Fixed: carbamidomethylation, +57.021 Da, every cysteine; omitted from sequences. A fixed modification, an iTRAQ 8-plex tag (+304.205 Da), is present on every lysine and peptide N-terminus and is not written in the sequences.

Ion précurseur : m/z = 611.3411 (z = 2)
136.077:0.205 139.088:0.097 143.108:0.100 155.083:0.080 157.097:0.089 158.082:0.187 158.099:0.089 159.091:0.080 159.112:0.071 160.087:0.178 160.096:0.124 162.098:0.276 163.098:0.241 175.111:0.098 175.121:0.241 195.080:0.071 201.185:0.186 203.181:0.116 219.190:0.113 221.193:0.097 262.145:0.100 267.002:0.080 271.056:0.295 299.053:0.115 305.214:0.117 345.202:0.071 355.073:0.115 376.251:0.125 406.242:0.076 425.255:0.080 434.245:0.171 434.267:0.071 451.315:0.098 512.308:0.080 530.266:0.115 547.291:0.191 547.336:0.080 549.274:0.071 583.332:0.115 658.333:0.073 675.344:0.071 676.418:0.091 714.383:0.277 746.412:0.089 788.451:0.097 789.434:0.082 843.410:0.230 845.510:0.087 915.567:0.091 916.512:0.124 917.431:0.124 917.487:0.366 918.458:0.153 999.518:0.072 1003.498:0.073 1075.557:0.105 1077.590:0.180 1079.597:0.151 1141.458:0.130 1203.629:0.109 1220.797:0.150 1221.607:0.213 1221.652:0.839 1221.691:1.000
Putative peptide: EIQPGAFR
Match probability: 90%
PTMs: only the fixed ones
Molecular formula: C48[13C]7H88N15[15N]O15
Calculated monoisotopic mass: 1220.6820 Da
Mass error: -11.8 ppm
Explained intensity: 21%
Backbone bonds with an ion: 4 of 7
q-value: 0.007
Protein: Peroxidasin (PXDN, A0ABI7VQP0)
Taxon: Felis catus
Ion assignments: 175.12 y1, 547.29 y5, 675.34 y6, 788.45 y7, 434.25 b1, 547.34 b2, 530.27 y5-NH3, 658.33 y6-NH3, 1221.69 parent

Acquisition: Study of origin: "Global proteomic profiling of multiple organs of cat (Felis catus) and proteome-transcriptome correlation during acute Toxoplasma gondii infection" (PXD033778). The specimen is from Felis catus. Proteolysis: trypsin. Spectrometer: TripleTOF 5600.